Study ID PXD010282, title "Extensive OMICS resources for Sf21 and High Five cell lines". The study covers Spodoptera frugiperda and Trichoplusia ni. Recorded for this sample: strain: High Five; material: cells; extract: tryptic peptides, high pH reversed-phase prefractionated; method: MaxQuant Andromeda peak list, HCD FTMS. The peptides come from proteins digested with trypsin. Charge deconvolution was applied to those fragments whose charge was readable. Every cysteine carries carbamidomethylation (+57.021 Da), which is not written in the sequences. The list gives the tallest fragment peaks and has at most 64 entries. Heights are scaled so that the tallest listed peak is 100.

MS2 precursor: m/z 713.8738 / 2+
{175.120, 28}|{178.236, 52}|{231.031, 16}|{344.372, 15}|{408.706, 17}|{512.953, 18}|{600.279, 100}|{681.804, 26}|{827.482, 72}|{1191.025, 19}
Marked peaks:
175.120 → y1
827.482 → y8
600.279 → b6
First choice: AREAGDGTINPAVR (0.60); alternatively another sequence or form (0.40)